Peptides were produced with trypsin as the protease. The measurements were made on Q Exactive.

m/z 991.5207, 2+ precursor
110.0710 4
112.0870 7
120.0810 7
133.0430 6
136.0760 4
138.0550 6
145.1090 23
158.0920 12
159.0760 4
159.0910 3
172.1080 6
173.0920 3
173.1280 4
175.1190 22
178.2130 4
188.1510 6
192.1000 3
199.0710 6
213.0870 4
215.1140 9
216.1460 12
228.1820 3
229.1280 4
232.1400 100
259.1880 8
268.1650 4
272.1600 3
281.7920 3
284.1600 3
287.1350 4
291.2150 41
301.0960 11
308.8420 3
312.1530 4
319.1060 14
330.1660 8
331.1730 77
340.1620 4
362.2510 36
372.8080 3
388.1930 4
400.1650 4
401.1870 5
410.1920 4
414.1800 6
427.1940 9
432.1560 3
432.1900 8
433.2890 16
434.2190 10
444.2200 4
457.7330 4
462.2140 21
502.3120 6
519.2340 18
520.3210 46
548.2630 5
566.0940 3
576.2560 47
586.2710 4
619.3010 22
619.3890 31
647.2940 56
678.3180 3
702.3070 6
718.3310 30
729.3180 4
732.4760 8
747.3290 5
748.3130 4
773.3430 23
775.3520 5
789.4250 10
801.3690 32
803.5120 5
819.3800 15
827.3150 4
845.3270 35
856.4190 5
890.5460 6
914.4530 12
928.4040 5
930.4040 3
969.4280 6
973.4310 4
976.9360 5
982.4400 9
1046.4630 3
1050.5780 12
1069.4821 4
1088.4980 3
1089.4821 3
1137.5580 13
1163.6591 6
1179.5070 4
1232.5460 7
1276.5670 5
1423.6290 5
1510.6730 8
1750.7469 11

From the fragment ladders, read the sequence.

The 2+ precursor at m/z 991.5207 corresponds to a neutral mass of 1981.027 Da.

Reading the y ions from the C-terminus, with water plus a proton (19.018) as the start:
y1 291.2150: +272.1972 = K(+144.10)
y2 362.2510: +71.0360 = A
y3 433.2890: +71.0380 = A
y4 520.3210: +87.0320 = S
y5 619.3890: +99.0680 = V
y6 732.4760: +113.0870 = L/I
y7 803.5120: +71.0360 = A
y8 890.5460: +87.0340 = S
y9 1050.5780: +160.0320 = C(+57.02)
y10 1163.6591: +113.0811 = L/I
Between the last y ion and the whole peptide (MH+): 818.38 = a gap, left open

b series, N-terminal end first, starting from the mass of a proton (1.007):
b1 216.1460: +215.1387 = A with the terminal +144.10
b2 331.1730: +115.0270 = D
b3 462.2140: +131.0410 = M
b4 519.2340: +57.0200 = G
b5 576.2560: +57.0220 = G
b6 647.2940: +71.0380 = A
b7 718.3310: +71.0370 = A
b8 819.3800: +101.0490 = T

[+144.1021]-ADMGGAATIC[+57.0215]SAIVSAAK[+144.1021] is the matched peptide, and its calculated mass is 1981.022 Da. Telling L from I takes more than these masses.

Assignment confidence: confident, 99%
Fragment assignments: 291.2150 y1; 362.2510 y2; 433.2890 y3; 520.3210 y4; 619.3890 y5; 732.4760 y6; 803.5120 y7; 890.5460 y8; 1050.5780 y9; 1163.6591 y10; 216.1460 b1; 331.1730 b2; 462.2140 b3; 519.2340 b4; 576.2560 b5; 647.2940 b6; 718.3310 b7; 819.3800 b8; 502.3120 y4-H2O; 801.3690 b8-H2O; 914.4530 b9-H2O; 1232.5460 b12-H2O; 188.1510 a1; 434.2190 a3; 548.2630 a5; 619.3010 a6; 159.0760 internal SA; 173.0920 internal AT; 272.1600 internal SAI; 301.0960 internal C[+57.0215]SA-H2O; 319.1060 internal C[+57.0215]SA; 432.1900 internal IC[+57.0215]SA; 133.0430 immonium C(cam); 145.1090 cleaved tag